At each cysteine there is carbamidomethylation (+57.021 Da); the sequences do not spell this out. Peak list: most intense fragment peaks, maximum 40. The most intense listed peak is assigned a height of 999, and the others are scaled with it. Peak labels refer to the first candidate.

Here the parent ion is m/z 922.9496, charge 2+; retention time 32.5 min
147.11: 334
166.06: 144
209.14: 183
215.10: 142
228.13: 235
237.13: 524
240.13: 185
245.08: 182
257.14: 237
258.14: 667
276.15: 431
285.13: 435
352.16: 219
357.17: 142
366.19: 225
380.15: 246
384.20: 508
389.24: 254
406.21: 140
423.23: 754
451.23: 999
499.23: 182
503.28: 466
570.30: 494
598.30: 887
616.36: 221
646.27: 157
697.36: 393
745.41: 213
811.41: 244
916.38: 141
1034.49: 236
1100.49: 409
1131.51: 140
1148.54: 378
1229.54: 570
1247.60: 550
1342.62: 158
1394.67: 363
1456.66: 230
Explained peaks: y1 = 147.11, internal VH-CO = 209.14, b2 = 215.10, internal LN = 228.13, internal VH = 237.13, internal DE = 245.08, internal HF-CO = 257.14, y2-H2O = 258.14, y2 = 276.15, internal HF = 285.13, internal DVH = 352.16, internal ELN = 357.17, internal VHF = 384.20, y3 = 389.24, a4 = 423.23, b4 = 451.23, internal DVHF = 499.23, y4 = 503.28, a5 = 570.30, b5 = 598.30, y5 = 616.36, b6 = 697.36, y6 = 745.41, b7 = 811.41, y9 = 1034.49, b10 = 1100.49, y10-NH3 = 1131.51, y10 = 1148.54, b11 = 1229.54, y11 = 1247.60, b12 = 1342.62, y12 = 1394.67, b13 = 1456.66
Candidate peptides:
1. VDVHFVNSSDELNIEK (prob. 0.99)
Calculated mass: 1843.8952 Da
Precursor error: -5.7 ppm
Explained intensity: 91%
Bond coverage: 11 of 15
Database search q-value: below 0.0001
Species: Flavobacterium johnsoniae
Order not shown by the fragments: V1-D2, V3-H4, S8-D10

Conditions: The sample was obtained from Flavobacterium johnsoniae UW101. Conditions of this sample: strain: UW101; material: soluble fraction; extract: SDS-PAGE gel bands, trypsin digest. Cleaved with trypsin. The experiment used Orbitrap Fusion Lumos as its mass spectrometer.